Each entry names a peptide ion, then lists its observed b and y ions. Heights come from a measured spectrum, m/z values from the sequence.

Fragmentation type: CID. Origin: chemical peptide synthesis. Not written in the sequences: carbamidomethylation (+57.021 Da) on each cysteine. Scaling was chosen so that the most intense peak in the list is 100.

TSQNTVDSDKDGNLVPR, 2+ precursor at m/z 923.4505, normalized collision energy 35
272.17|16 y2,
371.24|14 y3,
431.19|6 b4,
449.76|1 y8 2+,
484.32|8 y4,
507.27|1 y9 2+,
532.24|5 b5,
550.79|3 y10 2+,
596.26|7 b11 2+,
598.37|5 y5,
608.30|2 y11 2+,
631.30|7 b6,
655.39|94 y6,
657.84|4 y12 2+,
708.36|7 y13 2+,
746.33|16 b7,
765.38|23 y14 2+,
770.42|33 y7,
787.87|2 b15 2+,
829.41|18 y15 2+,
833.36|2 b8,
872.93|15 y16 2+,
898.51|52 y8,
948.39|6 b9,
1013.54|17 y9,
1076.49|5 b10,
1100.57|82 y10,
1191.51|54 b11,
1215.60|100 y11,
1314.66|38 y12,
1362.58|5 b13,
1415.71|16 y13,
1475.66|8 b14,
1529.76|8 y14,
1574.73|27 b15,
1671.78|2 b16

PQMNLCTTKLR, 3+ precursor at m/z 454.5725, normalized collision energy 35
175.12|5 y1,
226.12|17 b2,
259.18|1 y4 2+,
288.20|5 y2,
309.70|3 y5 2+,
357.16|4 b3,
389.72|4 y6 2+,
416.30|7 y3,
446.26|15 y7 2+,
471.20|8 b4,
503.28|13 y8 2+,
517.35|8 y4,
568.80|100 y9 2+,
584.29|7 b5,
594.30|1 b10 2+,
618.39|17 y5,
632.83|33 y10 2+,
744.32|1 b6,
778.42|4 y6,
891.51|2 y7

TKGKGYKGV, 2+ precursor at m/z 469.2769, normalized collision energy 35
175.11|7 y2,
230.15|32 b2,
287.17|2 b3,
303.20|7 y3,
326.19|3 y6 2+,
354.71|5 y7 2+,
382.23|68 b7 2+,
410.74|46 b8 2+,
415.27|14 b4,
418.75|11 y8 2+,
523.29|19 y5,
635.35|8 b6,
651.38|9 y6,
708.40|100 y7,
763.45|15 b7,
820.47|3 b8

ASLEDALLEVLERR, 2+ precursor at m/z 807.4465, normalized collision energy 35
331.22|11 y2,
457.77|3 y7 2+,
514.32|4 y8 2+,
516.23|3 b5,
549.84|100 y9 2+,
573.35|2 y4,
587.27|2 b6,
607.35|19 y10 2+,
671.87|4 y11 2+,
672.42|19 y5,
700.35|5 b7,
728.41|5 y12 2+,
771.93|3 y13 2+,
813.44|1 b8,
914.54|4 y7,
942.48|6 b9,
1027.63|1 y8,
1041.55|3 b10,
1154.63|2 b11,
1283.67|2 b12,
1439.77|11 b13